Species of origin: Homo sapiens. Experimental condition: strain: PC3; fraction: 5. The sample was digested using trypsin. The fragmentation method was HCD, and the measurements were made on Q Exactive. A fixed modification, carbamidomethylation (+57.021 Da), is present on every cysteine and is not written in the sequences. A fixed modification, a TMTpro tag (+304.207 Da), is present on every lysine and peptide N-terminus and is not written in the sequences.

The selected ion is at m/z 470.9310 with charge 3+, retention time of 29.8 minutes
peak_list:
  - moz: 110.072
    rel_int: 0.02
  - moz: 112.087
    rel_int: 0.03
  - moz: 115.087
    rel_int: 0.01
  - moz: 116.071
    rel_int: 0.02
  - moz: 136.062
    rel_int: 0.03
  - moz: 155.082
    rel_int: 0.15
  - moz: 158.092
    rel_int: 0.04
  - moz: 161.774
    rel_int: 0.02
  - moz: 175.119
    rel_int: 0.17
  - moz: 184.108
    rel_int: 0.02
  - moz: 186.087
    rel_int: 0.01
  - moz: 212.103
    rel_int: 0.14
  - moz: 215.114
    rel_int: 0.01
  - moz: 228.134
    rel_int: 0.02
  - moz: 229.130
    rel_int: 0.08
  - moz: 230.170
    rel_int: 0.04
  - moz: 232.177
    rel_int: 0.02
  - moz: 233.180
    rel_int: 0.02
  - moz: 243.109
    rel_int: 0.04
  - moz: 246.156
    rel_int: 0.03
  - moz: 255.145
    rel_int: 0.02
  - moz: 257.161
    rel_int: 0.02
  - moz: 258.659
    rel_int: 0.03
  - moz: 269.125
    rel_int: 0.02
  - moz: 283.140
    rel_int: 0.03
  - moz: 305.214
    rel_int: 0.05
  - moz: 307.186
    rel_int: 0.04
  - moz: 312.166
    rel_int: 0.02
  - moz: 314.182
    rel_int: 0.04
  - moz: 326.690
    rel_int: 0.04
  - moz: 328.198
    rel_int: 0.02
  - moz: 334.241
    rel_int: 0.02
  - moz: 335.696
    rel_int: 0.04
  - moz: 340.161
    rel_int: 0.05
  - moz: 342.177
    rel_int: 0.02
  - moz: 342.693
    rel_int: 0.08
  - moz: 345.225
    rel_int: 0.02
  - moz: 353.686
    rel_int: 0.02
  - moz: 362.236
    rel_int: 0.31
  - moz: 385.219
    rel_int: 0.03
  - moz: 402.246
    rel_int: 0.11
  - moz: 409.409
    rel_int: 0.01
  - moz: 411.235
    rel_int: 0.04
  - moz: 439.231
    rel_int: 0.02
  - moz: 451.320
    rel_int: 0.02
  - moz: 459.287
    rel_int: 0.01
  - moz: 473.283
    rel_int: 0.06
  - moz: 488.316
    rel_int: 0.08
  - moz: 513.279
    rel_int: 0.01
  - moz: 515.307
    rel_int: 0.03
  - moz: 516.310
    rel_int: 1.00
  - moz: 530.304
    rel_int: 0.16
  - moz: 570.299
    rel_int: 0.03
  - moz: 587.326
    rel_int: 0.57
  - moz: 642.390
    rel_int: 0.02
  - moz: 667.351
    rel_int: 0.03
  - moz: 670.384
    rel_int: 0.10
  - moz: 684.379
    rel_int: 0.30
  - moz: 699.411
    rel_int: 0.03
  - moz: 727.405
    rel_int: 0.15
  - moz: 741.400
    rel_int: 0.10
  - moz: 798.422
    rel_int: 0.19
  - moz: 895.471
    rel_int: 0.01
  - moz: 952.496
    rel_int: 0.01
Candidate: GPGPGGPGGAGVAR (prob. 99%)
Calculated monoisotopic mass: 1409.7700 Da
Cleavages seen: 13 of 13
Protein's organism: Homo sapiens
Stretches of unproven order: none
Fragment assignments: 175.119: y1; 246.156: y2; 345.225: y3; 402.246: y4; 473.283: y5; 530.304: y6; 587.326: y7; 684.379: y8; 342.693: y8++; 741.400: y9; 798.422: y10; 895.471: y11; 952.496: y12; 362.236: b1; 459.287: b2; 516.310: b3; 670.384: b5; 727.405: b6; 158.092: y1-NH3; 229.130: y2-NH3; 328.198: y3-NH3; 385.219: y4-NH3; 513.279: y6-NH3; 570.299: y7-NH3; 667.351: y8-NH3; 334.241: a1; 488.316: a3; 642.390: a5; 699.411: a6; 155.082: int. PG; 186.087: int. GGA; 212.103: int. GPG; 228.134: int. AGV; 243.109: int. GGAG; 269.125: int. GPGG; 283.140: int. PGGA; 340.161: int. PGGAG; 439.231: int. PGGAGV; 112.087: imm. R-NH3; 305.214: cleaved tag